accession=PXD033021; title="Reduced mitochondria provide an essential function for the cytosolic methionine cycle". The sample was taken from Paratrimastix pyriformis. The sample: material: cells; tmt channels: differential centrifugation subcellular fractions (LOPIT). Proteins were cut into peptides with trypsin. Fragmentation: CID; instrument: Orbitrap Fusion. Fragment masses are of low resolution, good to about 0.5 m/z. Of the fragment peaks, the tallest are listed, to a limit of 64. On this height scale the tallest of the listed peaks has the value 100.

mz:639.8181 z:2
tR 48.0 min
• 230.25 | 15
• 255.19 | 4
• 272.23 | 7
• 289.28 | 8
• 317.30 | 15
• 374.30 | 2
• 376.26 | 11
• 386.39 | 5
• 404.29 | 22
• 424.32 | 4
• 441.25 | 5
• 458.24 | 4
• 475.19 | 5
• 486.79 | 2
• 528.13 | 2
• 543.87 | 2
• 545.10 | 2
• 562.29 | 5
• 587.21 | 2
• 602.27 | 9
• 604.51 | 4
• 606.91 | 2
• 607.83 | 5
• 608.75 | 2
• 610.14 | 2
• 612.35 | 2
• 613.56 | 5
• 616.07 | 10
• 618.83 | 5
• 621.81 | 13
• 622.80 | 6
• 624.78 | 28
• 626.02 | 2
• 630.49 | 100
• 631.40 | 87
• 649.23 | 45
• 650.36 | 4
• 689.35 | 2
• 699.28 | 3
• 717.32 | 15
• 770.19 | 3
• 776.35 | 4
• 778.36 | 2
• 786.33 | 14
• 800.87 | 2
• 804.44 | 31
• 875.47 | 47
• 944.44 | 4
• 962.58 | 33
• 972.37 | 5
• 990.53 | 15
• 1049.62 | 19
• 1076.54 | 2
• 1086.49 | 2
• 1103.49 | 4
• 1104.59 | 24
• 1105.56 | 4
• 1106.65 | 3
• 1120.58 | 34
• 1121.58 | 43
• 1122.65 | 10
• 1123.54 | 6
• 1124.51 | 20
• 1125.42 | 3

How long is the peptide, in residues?
9 residues long.

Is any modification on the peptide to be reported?
Yes. What should be reported: a TMT 6/10/11-plex tag on the N-terminus.

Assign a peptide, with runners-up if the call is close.
(tmt)-SSPESSWNR
Confidence: 99%

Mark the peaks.
272.23: y2-NH3 | 317.30: b1 | 376.26: a2 | 386.39: b2-H2O | 404.29: b2 | 458.24: y3-NH3 | 475.19: y3 | 562.29: y4 | 612.35: b4-H2O | 630.49: b4 | 649.23: y5 | 650.36: y5 isotope | 717.32: b5 | 778.36: y6 | 786.33: b6-H2O | 804.44: b6 | 875.47: y7 | 944.44: y8-H2O | 962.58: y8 | 990.53: b7 | 1076.54: a8 | 1086.49: b8-H2O | 1104.59: b8 | 1105.56: b8 isotope

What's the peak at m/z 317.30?
m/z 317.30: b1, the first residue (S), charge 1+.

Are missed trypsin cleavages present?
It has none.